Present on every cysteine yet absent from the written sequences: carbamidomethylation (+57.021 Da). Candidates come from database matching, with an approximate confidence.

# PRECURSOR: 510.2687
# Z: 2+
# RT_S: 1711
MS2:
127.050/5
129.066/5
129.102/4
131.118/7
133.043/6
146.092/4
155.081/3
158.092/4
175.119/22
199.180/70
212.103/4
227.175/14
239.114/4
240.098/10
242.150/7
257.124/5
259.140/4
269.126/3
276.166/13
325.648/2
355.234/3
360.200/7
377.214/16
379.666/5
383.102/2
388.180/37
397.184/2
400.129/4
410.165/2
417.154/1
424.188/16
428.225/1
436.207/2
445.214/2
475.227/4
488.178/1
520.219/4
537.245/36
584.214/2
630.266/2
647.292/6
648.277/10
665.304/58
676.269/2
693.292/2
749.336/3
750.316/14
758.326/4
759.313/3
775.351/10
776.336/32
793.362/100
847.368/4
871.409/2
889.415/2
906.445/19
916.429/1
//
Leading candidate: LLQQCTTR
Confidence: 0.99
PTMs: only the fixed ones
Calculated mass: 1018.5230 Da
Precursor mass error: -0.1 ppm
Matched intensity: 79%
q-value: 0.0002
Order taken from the database: none
Annotation: [(175.119, "y1"), (276.166, "y2"), (377.214, "y3"), (537.245, "y4"), (269.126, "y4²⁺"), (665.304, "y5"), (793.362, "y6"), (397.184, "y6²⁺"), (906.445, "y7"), (227.175, "b2"), (355.234, "b3"), (158.092, "y1-NH3"), (259.140, "y2-NH3"), (520.219, "y4-NH3"), (647.292, "y5-H2O"), (648.277, "y5-NH3"), (775.351, "y6-H2O"), (776.336, "y6-NH3"), (388.180, "y6-H2O²⁺"), (889.415, "y7-NH3"), (445.214, "y7-NH3²⁺"), (199.180, "a2"), (242.150, "internal-LQ"), (257.124, "internal-QQ"), (417.154, "internal-QQC"), (133.043, "immonium C(cam)")]

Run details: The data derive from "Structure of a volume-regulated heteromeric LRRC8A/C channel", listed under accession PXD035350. Organisms in this study: Homo sapiens and Mus musculus. Proteolysis: trypsin. Instrument = Orbitrap Exploris 480.